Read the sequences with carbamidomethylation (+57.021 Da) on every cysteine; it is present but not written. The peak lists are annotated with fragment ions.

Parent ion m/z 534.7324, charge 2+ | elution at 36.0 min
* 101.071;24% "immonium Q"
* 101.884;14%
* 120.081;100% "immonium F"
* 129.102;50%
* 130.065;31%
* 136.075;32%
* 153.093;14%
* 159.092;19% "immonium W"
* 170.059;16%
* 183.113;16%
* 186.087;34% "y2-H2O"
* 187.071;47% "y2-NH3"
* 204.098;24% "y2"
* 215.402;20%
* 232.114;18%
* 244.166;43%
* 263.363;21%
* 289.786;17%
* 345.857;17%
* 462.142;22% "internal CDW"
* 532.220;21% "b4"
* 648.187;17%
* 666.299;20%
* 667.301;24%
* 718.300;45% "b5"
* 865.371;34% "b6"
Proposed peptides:
  KQCDWFQG (0.75)
Neutral mass: 1067.450 Da

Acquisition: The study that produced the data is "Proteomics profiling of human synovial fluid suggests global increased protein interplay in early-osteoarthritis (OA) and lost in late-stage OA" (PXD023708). The sample analysed here came from Homo sapiens. The sample: material: synovial fluid; clinical group: knee osteoarthritis. Enzyme: trypsin. The spectra come from Q Exactive HF-X, and fragmentation was by HCD.